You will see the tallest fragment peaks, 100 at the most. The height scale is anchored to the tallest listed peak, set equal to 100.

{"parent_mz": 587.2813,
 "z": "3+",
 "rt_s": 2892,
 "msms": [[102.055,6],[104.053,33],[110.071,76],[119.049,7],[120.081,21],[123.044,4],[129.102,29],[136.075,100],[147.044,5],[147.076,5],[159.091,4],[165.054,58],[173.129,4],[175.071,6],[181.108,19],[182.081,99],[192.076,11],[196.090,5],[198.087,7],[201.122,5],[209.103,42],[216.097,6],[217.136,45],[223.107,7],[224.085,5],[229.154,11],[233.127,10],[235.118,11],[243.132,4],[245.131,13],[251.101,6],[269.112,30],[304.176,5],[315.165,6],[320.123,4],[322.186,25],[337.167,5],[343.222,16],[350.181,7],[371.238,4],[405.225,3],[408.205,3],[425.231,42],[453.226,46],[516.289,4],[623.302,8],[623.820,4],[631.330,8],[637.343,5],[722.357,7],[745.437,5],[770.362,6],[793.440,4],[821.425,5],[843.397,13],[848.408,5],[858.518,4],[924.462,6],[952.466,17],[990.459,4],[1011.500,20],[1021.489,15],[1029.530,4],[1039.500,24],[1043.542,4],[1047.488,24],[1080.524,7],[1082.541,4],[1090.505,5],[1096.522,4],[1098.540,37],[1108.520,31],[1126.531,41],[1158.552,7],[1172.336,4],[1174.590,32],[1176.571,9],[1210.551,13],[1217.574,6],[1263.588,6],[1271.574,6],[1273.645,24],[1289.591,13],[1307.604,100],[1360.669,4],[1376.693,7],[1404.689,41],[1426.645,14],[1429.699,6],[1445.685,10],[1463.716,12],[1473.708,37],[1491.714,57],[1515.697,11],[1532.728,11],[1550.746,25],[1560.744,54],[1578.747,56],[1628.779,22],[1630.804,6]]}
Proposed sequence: MLAHPYGFTRVMSSY (prob. 99%)
PTMs: none
Calculated monoisotopic mass: 1758.8222 Da
Precursor error: -0.1 ppm
Matched intensity: 66%
Bond coverage: 11 of 14
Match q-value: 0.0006
Order not fixed by the main ion series: A3-H4, T9-V11
Ion assignments: 104.053 -> immonium M; 110.071 -> immonium H; 120.081 -> immonium F; 136.075 -> immonium Y; 147.076 -> internal SS-CO; 175.071 -> internal SS; 181.108 -> internal AH-CO; 182.081 -> y1; 209.103 -> internal AH; 217.136 -> a2; 235.118 -> internal HP; 245.131 -> b2; 251.101 -> y2-H2O; 269.112 -> y2; 322.186 -> internal LAH; 405.225 -> internal FTR; 425.231 -> a4; 453.226 -> b4; 722.357 -> internal PYGFTR; 770.362 -> b7; 843.397 -> y7; 990.459 -> y8; 1047.488 -> y9; 1210.551 -> y10; 1273.645 -> b11; 1289.591 -> y11-H2O; 1307.604 -> y11; 1376.693 -> a12; 1404.689 -> b12; 1426.645 -> y12-H2O; 1463.716 -> a13; 1473.708 -> b13-H2O; 1491.714 -> b13; 1515.697 -> y13; 1550.746 -> a14; 1560.744 -> b14-H2O; 1578.747 -> b14; 1628.779 -> y14

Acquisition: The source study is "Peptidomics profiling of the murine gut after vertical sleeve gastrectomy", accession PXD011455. Sample origin: Mus musculus. Which protease was used? None; the peptides were measured undigested. Instrument used: Q Exactive.